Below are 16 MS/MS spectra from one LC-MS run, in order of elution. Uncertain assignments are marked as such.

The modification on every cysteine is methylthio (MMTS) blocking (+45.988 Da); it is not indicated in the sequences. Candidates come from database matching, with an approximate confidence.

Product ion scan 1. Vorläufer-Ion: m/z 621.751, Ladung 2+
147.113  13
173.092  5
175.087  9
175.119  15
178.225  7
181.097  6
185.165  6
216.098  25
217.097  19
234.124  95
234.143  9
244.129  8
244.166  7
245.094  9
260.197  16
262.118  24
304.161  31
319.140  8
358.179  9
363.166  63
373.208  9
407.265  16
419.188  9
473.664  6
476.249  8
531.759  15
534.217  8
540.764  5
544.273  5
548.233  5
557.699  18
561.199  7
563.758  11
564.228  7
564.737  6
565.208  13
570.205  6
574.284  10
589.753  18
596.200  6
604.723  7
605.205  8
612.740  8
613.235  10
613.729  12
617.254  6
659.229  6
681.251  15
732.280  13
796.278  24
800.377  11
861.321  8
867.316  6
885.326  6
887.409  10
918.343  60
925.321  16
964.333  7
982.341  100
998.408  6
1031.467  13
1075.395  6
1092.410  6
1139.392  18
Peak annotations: 147.11 (y1), 373.21 (y3), 885.33 (y7), 998.41 (y8), 548.23 (y9²⁺), 245.09 (b2), 358.18 (b3), 867.32 (y7-H2O), 181.10 (b2-CH4SO), 589.75 (prec-CH4SO²⁺), 613.24 (prec-NH3²⁺)
Best candidate: M(+15.99)PIEESS(+79.97)PEK
Confidence in the match: outside chance
Not ruled out: M(+15.99)PIEES(+79.97)SPEK (outside chance)
Too few site-determining ions to place the modification firmly.

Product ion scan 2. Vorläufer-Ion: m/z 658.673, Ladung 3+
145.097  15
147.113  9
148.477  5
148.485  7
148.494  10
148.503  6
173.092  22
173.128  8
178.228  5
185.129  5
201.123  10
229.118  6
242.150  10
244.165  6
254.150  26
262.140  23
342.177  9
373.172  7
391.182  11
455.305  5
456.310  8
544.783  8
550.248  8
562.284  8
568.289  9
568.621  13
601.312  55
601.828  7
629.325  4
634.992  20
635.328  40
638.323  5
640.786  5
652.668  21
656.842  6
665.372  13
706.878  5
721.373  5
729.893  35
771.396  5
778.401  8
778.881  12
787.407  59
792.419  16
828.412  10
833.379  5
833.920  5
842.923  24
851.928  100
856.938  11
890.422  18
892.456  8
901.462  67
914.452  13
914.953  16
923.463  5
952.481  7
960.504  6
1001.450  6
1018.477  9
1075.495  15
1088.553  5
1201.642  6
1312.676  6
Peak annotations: 147.11 (y1), 262.14 (y2), 391.18 (y3), 960.50 (y8), 1088.55 (y9), 544.78 (y9²⁺), 1201.64 (y10), 665.37 (y11²⁺), 729.89 (y12²⁺), 787.41 (y13²⁺), 851.93 (y14²⁺), 568.29 (y14³⁺), 901.46 (y15²⁺), 601.31 (y15³⁺), 634.99 (y16³⁺), 173.09 (b2), 792.42 (b14²⁺), 856.94 (b15²⁺), 914.45 (b16²⁺), 373.17 (y3-H2O), 721.37 (y12-NH3²⁺), 778.40 (y13-H2O²⁺), 842.92 (y14-H2O²⁺), 892.46 (y15-H2O²⁺), 254.15 (b3-H2O), 145.10 (a2), 244.17 (a3), 652.67 (prec-H2O³⁺), 173.13 (internal TV-CO), 201.12 (internal TV), 229.12 (internal VE), 242.15 (internal LQ), 568.62 (y14³⁺+i), 635.33 (y16³⁺+i), 914.95 (b16²⁺+i)
Best candidate: ATVEDEKLQGK(+42.05)INDEDK
Confidence in the match: probable
Modified residues: trimethylation on K11
Calculated monoisotopic mass: 1972.9953 Da
From protein: Heat shock cognate 71 kDa protein (Hspa8, P63017)
Order taken from the database: G10-D14

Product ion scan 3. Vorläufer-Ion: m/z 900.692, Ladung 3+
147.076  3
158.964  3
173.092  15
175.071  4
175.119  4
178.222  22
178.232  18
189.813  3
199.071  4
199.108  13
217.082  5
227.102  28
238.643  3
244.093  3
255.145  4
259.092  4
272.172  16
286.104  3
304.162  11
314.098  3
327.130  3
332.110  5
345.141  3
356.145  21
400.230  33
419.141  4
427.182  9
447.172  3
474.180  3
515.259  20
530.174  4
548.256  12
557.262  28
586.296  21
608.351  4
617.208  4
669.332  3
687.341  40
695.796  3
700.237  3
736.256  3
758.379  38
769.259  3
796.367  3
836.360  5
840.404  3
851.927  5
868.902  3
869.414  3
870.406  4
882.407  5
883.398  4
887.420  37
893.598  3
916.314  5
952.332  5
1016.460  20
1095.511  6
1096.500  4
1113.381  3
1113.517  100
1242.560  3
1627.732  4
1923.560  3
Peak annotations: 175.12 (y1), 272.17 (y2), 400.23 (y3), 515.26 (y4), 586.30 (y5), 687.34 (y6), 758.38 (y7), 887.42 (y8), 1016.46 (y9), 1113.52 (y10), 557.26 (y10²⁺), 1242.56 (y11), 175.07 (b2), 736.26 (b7), 952.33 (b9), 255.15 (y2-NH3), 669.33 (y6-H2O), 869.41 (y8-H2O), 1095.51 (y10-H2O), 1096.50 (y10-NH3), 548.26 (y10-H2O²⁺), 244.09 (b3-H2O), 345.14 (b4-H2O), 474.18 (b5-H2O), 147.08 (a2), 173.09 (internal AT), 199.07 (internal SE-H2O), 199.11 (internal EP-CO), 217.08 (internal SE), 227.10 (internal EP), 259.09 (internal EE), 314.10 (internal EDS-H2O), 332.11 (internal EDS), 356.15 (internal EPE), 419.14 (internal DSES), 427.18 (internal PEEA), 447.17 (internal STEE)
Best candidate: SSSTEEDSESSEDSEPEEATADQPR via the M+1 peak
Confidence in the match: secure
Modified residues: none
Calculated monoisotopic mass: 2698.0485 Da
From protein: DEAH (Asp-Glu-Ala-His) box polypeptide 37 (Dhx37, Q6NZL1)
Order taken from the database: S3-D7, S8-E9, S10-S14

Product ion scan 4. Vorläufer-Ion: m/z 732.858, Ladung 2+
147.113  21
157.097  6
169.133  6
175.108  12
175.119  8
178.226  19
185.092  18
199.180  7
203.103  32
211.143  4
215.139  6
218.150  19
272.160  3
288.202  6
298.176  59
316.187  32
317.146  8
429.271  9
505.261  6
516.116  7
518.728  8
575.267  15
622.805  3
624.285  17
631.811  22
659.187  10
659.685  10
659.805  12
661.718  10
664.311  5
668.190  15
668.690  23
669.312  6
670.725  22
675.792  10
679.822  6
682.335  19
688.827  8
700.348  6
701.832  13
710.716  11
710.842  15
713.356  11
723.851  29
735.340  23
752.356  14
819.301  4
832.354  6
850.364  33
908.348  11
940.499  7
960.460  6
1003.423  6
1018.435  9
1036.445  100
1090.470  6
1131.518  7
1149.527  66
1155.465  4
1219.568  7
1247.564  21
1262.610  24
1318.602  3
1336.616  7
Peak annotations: 147.11 (y1), 218.15 (y2), 505.26 (y5), 713.36 (y7), 850.36 (y8), 1036.45 (y9), 518.73 (y9²⁺), 1149.53 (y10), 575.27 (y10²⁺), 1262.61 (y11), 631.81 (y11²⁺), 682.34 (y12²⁺), 203.10 (b2), 316.19 (b3), 429.27 (b4), 752.36 (b6), 960.46 (b8), 1247.56 (b11), 624.29 (b11²⁺), 1318.60 (b12), 659.81 (b12²⁺), 832.35 (y8-H2O), 1018.44 (y9-H2O), 1131.52 (y10-H2O), 622.81 (y11-H2O²⁺), 185.09 (b2-H2O), 298.18 (b3-H2O), 175.11 (a2), 1219.57 (a11), 723.85 (prec-H2O²⁺), 215.14 (internal TI)
Best candidate: TTIIWDAHTGEAK, carrying a sodium ion in place of a proton (+21.982 Da) at an undetermined site
Confidence in the match: probable

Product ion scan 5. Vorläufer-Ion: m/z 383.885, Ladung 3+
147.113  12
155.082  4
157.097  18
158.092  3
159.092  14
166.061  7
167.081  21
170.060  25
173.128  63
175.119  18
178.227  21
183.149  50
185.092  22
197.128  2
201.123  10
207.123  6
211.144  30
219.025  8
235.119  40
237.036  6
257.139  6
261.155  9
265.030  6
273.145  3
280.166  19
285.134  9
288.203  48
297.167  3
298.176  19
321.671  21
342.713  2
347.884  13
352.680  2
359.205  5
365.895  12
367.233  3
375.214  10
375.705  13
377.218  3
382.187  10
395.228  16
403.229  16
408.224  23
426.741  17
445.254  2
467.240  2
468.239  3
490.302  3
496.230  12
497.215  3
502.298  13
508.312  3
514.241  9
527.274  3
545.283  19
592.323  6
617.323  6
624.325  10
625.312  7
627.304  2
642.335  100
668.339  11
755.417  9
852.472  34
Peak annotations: 147.11 (y1), 261.16 (y2), 408.22 (y3), 545.28 (y4), 273.15 (y4²⁺), 642.34 (y5), 321.67 (y5²⁺), 755.42 (y6), 852.47 (y7), 426.74 (y7²⁺), 185.09 (b2), 298.18 (b3), 395.23 (b4), 508.31 (b5), 445.25 (b8²⁺), 527.27 (y4-H2O), 625.31 (y5-NH3), 167.08 (b2-H2O), 280.17 (b3-H2O), 377.22 (b4-H2O), 490.30 (b5-H2O), 157.10 (a2), 367.23 (a4), 173.13 (internal SL-CO), 183.15 (internal LP-CO), 201.12 (internal SL), 207.12 (internal PH-CO), 211.14 (internal LP), 235.12 (internal PH), 257.14 (internal HF-CO), 285.13 (internal HF), 382.19 (internal PHF), 496.23 (internal PHFN), 592.32 (internal PLPHF)
Best candidate: PSLPLPHFNK
Confidence in the match: secure
Modified residues: none
Calculated monoisotopic mass: 1148.6342 Da
From protein: WD repeat-containing protein 18 (Wdr18, Q4VBE8)
Order taken from the database: P1-S2

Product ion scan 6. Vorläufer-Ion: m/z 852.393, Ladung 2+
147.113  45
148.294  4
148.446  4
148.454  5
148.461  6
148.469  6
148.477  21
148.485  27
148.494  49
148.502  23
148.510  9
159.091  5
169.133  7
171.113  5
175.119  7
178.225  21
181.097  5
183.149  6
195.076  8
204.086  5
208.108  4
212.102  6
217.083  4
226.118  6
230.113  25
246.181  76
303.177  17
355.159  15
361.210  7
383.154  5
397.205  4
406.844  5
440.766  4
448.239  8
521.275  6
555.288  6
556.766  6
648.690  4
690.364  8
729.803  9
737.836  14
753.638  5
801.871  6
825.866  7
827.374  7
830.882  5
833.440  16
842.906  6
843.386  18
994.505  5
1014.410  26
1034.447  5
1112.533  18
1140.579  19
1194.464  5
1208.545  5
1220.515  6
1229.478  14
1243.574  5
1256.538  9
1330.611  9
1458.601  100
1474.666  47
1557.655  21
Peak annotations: 147.11 (y1), 246.18 (y2), 361.21 (y3), 448.24 (y4), 690.36 (y6), 827.37 (y7), 1112.53 (y10), 556.77 (y10²⁺), 1243.57 (y11), 1330.61 (y12), 1474.67 (y14), 737.84 (y14²⁺), 801.87 (y15²⁺), 230.11 (b2), 1014.41 (b10), 1256.54 (b12), 1458.60 (b14), 1557.66 (b15), 212.10 (b2-H2O), 843.39 (prec-H2O²⁺), 217.08 (internal ES)
Best candidate: TQGSSMSVVDLESDVK, carrying a sodium ion in place of a proton (+21.982 Da) at an undetermined site
Confidence in the match: probable
From protein: DNA topoisomerase 2-alpha (Top2a, Q01320)

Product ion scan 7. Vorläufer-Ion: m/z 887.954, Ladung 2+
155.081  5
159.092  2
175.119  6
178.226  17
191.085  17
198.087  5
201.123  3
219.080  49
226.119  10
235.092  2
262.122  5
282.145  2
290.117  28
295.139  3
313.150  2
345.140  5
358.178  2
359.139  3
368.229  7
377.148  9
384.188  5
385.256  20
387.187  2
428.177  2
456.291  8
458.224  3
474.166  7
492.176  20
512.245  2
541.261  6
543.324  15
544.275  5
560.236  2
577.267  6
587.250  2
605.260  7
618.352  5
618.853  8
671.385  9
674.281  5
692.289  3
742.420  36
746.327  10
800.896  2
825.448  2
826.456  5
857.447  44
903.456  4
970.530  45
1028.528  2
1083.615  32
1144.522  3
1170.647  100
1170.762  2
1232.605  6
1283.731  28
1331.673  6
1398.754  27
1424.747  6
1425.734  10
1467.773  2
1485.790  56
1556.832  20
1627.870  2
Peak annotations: 175.12 (y1), 385.26 (y3), 456.29 (y4), 543.32 (y5), 671.39 (y6), 742.42 (y7), 857.45 (y8), 970.53 (y9), 1083.62 (y10), 1170.65 (y11), 1283.73 (y12), 1398.75 (y13), 1485.79 (y14), 1556.83 (y15), 1627.87 (y16), 219.08 (b2), 290.12 (b3), 377.15 (b4), 492.18 (b5), 605.26 (b6), 692.29 (b7), 368.23 (y3-NH3), 1467.77 (y14-H2O), 155.08 (b2-CH4SO), 226.12 (b3-CH4SO), 313.15 (b4-CH4SO), 359.14 (b4-H2O), 428.18 (b5-CH4SO), 474.17 (b5-H2O), 541.26 (b6-CH4SO), 587.25 (b6-H2O), 674.28 (b7-H2O), 191.09 (a2), 262.12 (a3), 577.27 (a6), 201.12 (internal IS), 345.14 (internal AASD), 384.19 (internal QSAP), 387.19 (internal ASDI)
Best candidate: M(+15.99)AASDISLLDAQSAPLR
Confidence in the match: secure
Modified residues: oxidation on M1
Calculated monoisotopic mass: 1773.8931 Da
From protein: Beta-lactoglobulin (LGB, P02754)
Specificity: one end was not made by the enzyme
Order taken from the database: P15-L16

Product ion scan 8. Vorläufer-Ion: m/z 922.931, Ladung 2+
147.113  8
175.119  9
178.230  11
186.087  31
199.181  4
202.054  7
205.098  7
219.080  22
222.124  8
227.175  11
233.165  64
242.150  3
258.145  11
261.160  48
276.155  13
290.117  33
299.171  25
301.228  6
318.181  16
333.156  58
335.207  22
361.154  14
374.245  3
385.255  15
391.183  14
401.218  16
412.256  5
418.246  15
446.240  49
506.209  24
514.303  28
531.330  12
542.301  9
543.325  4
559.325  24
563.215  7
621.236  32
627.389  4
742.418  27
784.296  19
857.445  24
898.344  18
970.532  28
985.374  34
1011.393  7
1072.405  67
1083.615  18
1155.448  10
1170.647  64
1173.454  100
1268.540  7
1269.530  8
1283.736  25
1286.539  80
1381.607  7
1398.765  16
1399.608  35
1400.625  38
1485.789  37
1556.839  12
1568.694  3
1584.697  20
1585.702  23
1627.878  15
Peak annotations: 147.11 (y1), 276.16 (y2), 391.18 (y3), 506.21 (y4), 621.24 (y5), 784.30 (y6), 898.34 (y7), 985.37 (y8), 1072.41 (y9), 1173.45 (y10), 1286.54 (y11), 1584.70 (y14), 261.16 (b2), 318.18 (b3), 446.24 (b4), 559.33 (b5), 258.15 (y2-H2O), 1155.45 (y10-H2O), 1381.61 (y12-H2O), 542.30 (b5-NH3), 233.17 (a2), 418.25 (a4), 531.33 (a5), 186.09 (internal GQ), 199.18 (internal LL-CO), 205.10 (internal FG), 227.18 (internal LL), 242.15 (internal QL), 299.17 (internal GQL), 333.16 (internal FGQ), 412.26 (internal GQLL), 1585.70 (y14+i)
Best candidate: IFGQLLTSSNYDDDEK
Confidence in the match: secure
Modified residues: none
Calculated monoisotopic mass: 1843.8476 Da
Specificity: one end was not made by the enzyme
Order taken from the database: I1-F2

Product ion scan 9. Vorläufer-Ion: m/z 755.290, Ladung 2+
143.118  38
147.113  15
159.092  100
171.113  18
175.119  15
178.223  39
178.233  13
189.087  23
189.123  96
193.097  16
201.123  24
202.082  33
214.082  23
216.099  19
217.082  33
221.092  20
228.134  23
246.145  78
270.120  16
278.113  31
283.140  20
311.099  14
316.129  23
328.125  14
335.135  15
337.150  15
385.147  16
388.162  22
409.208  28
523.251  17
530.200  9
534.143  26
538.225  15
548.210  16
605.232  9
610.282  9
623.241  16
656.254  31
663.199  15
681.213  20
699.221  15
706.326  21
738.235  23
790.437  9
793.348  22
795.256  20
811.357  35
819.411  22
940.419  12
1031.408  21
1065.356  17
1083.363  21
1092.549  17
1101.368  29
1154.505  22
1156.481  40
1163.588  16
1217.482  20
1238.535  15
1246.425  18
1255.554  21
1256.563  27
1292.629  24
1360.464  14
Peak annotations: 189.12 (y2), 246.15 (y3), 409.21 (y4), 523.25 (y6), 610.28 (y7), 811.36 (y10), 699.22 (b8), 1101.37 (b14), 171.11 (y2-H2O), 228.13 (y3-H2O), 793.35 (y10-H2O), 940.42 (y11-H2O), 214.08 (b3-H2O), 328.13 (b5-H2O), 385.15 (b6-H2O), 534.14 (b7-H2O), 681.21 (b8-H2O), 738.24 (b9-H2O), 795.26 (b10-H2O), 1083.36 (b14-H2O), 1246.43 (b15-H2O), 1360.46 (b17-H2O), 202.08 (internal SGG), 278.11 (internal GGY), 335.14 (internal GGYG)
Best candidate: GSSGGGCFGGSSGGYGGL
Confidence in the match: probable
Modified residues: only the fixed ones
Calculated monoisotopic mass: 1508.5660 Da
From protein: Keratin, type I cytoskeletal 10 (KRT10, P13645)
Specificity: one end was not made by the enzyme
Order taken from the database: G1-F8, G9-S11, G17-L18

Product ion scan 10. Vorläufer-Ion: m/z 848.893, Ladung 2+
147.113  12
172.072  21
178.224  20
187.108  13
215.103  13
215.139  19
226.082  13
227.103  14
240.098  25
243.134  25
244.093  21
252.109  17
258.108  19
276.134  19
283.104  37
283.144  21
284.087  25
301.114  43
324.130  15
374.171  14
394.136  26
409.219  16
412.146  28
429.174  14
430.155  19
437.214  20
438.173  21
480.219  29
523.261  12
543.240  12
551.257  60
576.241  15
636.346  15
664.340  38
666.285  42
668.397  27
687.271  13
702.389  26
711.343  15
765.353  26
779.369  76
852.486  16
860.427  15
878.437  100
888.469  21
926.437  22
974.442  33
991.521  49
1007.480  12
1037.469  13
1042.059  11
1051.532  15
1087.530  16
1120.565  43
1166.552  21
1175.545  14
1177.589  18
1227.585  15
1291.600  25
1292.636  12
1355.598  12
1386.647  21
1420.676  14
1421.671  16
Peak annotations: 147.11 (y1), 668.40 (y6), 852.49 (y8), 1175.55 (y11), 374.17 (b3)
Best candidate: FPEFCSSPSPPVEVK via the M+1 peak
Confidence in the match: uncertain

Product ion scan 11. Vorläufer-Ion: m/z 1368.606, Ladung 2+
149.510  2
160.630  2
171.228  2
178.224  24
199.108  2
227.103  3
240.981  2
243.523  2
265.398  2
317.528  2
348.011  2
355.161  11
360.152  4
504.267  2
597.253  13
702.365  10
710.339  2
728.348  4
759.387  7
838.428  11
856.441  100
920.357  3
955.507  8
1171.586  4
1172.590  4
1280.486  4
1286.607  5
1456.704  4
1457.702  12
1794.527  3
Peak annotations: 504.27 (y4), 702.37 (y6), 759.39 (y7), 856.44 (y8), 955.51 (y9), 1171.59 (y11), 1286.61 (y12), 1456.70 (y14), 360.15 (b4), 838.43 (y8-H2O), 199.11 (internal PT), 227.10 (internal PE), 355.16 (internal PEQ), 597.25 (internal PGPTED), 1172.59 (y11+i), 1457.70 (y14+i)
Best candidate: ASNSPEQSSCLEGLDSEVPGPTEDLK via the M+1 peak
Confidence in the match: probable
Modified residues: only the fixed ones
Calculated monoisotopic mass: 2734.1950 Da
From protein: Leucine-rich repeat flightless-interacting protein 1 (Lrrfip1, Q3UZ39)
Order taken from the database: A1-S4, P5-E12, G13-L14, S16-E17, P21-T22, E23-K26

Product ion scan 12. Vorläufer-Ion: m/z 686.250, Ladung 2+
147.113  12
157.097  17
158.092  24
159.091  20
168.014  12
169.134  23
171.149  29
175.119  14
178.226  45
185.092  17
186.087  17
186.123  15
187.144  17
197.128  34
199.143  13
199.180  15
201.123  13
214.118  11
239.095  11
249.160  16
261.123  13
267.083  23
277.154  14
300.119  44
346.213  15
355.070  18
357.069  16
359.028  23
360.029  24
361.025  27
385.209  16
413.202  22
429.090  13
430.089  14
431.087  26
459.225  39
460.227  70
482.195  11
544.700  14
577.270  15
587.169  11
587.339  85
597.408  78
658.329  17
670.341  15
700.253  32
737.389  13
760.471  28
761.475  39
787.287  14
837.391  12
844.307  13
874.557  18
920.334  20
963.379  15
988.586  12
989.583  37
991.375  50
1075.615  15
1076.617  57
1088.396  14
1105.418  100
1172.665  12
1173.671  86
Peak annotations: 168.01 (y1), 267.08 (y2), 186.09 (b2), 587.17 (b5), 700.25 (b6), 787.29 (b7), 844.31 (b8), 991.38 (b9), 1105.42 (b10), 1088.40 (b10-NH3), 544.70 (b10-NH3²⁺), 158.09 (a2), 963.38 (a9)
Best candidate: NACDHLSGFNVC
Confidence in the match: secure
Modified residues: only the fixed ones
Calculated monoisotopic mass: 1370.4876 Da
From protein: Splicing factor 3B subunit 6 (Sf3b6, P59708)
Specificity: one end was not made by the enzyme
Order taken from the database: N1-A2, C3-H5

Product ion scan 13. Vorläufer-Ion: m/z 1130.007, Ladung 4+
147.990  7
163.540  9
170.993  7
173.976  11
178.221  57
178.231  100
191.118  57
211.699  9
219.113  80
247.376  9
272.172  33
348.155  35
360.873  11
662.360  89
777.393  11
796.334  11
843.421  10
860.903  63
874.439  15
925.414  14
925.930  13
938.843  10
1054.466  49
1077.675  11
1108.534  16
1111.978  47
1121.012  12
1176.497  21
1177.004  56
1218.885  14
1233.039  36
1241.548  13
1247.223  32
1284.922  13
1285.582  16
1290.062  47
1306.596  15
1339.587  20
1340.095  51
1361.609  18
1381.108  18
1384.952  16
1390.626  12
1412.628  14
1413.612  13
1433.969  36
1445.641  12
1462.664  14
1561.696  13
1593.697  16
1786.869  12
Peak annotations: 272.17 (y2), 662.36 (y6), 777.39 (y7), 874.44 (y8), 1108.53 (y10), 860.90 (y15²⁺), 925.41 (y16²⁺), 1054.47 (y18²⁺), 1111.98 (y19²⁺), 1176.50 (y20²⁺), 1233.04 (y21²⁺), 1290.06 (y22²⁺), 1339.59 (y23²⁺), 1462.66 (y25²⁺), 219.11 (b2), 348.16 (b3), 1445.64 (b13), 1247.22 (b32³⁺), 191.12 (a2), 1177.00 (y20²⁺+i), 1340.10 (y23²⁺+i)
Best candidate: FAESTEISELSHNFVM(+15.99)VNLEDEEEPRDEDFSPDGGYIPR via the M+1 peak
Confidence in the match: probable
Modified residues: oxidation on M16
Calculated monoisotopic mass: 4514.9972 Da
From protein: Thioredoxin domain-containing protein 12 (Txndc12, Q9CQU0)
Order taken from the database: F1-A2, S4-N13, V15-M16, P25-D29, F30-S31, G34-I37, P38-R39

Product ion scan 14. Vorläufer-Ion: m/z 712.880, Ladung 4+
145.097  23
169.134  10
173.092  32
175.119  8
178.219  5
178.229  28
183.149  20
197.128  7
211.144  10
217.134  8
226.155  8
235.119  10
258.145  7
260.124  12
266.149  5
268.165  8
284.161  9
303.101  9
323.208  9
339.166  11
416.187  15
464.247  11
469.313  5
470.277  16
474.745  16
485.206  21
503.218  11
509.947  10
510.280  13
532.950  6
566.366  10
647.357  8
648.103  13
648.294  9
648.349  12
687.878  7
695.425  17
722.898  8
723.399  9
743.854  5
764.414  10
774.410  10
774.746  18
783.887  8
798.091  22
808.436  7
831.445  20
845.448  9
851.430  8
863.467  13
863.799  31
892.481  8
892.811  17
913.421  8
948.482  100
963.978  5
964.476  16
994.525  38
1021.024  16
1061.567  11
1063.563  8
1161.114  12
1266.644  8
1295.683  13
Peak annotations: 175.12 (y1), 851.43 (y7), 948.48 (y8), 474.75 (y8²⁺), 1061.57 (y9), 1295.68 (y11), 994.53 (y17²⁺), 1161.11 (y20²⁺), 774.41 (y20³⁺), 798.09 (y21³⁺), 863.47 (y23³⁺), 892.48 (y24³⁺), 173.09 (b2), 260.12 (b3), 723.40 (b8), 339.17 (b4-H2O), 145.10 (a2), 169.13 (internal PV-CO), 183.15 (internal PI-CO), 197.13 (internal PV), 211.14 (internal PI), 235.12 (internal HP), 266.15 (internal SPV-H2O), 268.17 (internal PVA), 284.16 (internal SPV), 774.75 (y20³⁺+i), 863.80 (y23³⁺+i), 892.81 (y24³⁺+i)
Best candidate: TASPVAPVHPPIQWAPHLPGLMCLLR via the M+1 peak
Confidence in the match: probable
Modified residues: only the fixed ones
Calculated monoisotopic mass: 2846.4910 Da
From protein: Proline-, glutamic acid- and leucine-rich protein 1 (Pelp1, Q9DBD5)
Order taken from the database: T1-A2, P4-V5, P7-V8, P10-A15, P16-H17, G20-L25

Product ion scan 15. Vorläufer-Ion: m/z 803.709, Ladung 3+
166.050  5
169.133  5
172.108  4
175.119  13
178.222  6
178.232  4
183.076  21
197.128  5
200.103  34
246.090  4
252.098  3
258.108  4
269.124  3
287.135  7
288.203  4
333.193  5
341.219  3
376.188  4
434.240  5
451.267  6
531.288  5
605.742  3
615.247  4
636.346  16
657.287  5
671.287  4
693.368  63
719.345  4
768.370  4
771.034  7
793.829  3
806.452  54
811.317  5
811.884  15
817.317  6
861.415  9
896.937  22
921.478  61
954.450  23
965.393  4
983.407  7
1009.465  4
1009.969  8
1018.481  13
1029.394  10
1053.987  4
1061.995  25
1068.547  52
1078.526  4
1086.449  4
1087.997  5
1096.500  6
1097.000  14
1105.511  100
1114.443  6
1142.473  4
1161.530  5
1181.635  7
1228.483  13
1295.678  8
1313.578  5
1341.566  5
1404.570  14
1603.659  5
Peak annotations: nothing assigned
Best candidate: no reliable match

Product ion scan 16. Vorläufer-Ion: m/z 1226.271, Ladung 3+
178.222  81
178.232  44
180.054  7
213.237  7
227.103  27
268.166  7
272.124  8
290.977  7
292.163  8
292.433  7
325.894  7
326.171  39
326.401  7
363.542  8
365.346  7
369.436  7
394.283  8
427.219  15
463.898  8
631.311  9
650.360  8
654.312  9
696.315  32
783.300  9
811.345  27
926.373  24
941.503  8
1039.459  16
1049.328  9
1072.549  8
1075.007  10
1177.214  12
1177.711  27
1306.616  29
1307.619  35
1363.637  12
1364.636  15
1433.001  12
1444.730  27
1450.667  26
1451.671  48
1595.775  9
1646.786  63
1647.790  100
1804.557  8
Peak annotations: 696.32 (y6), 811.35 (y7), 926.37 (y8), 1039.46 (y9), 1306.62 (y12), 1363.64 (y13), 1450.67 (y14), 1646.79 (y16), 268.17 (internal VAP), 272.12 (internal SPS), 326.17 (internal PEV), 427.22 (internal PEVT), 1307.62 (y12+i), 1364.64 (y13+i), 1451.67 (y14+i), 1647.79 (y16+i)
Best candidate: LASPSGSTSSGLEVVAPEVTSAPVSGPGILDDSATICR via the M+3 peak
Confidence in the match: uncertain

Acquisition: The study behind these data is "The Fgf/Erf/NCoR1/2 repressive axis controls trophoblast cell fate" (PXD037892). Taxonomy: Mus musculus. Anti-FLAG M2 co-immunoprecipitation from nuclear extracts of Tbl1x-3xFlag trophoblast stem cells; on-bead trypsin/LysC digestion; nano RSLC coupled to Orbitrap Fusion Lumos or Q Exactive HF. Experimental condition: strain: TSGFP trophoblast stem cell line; material: trophoblast stem cells; genotype: Tbl1x-3xFlag overexpression; treatment: PD0325901; dose: 3 µM; extract: anti-FLAG co-immunoprecipitation of nuclear extract, on-bead digest; method: Orbitrap Fusion Lumos. Proteolysis: trypsin. For these spectra the fragmentation method was HCD.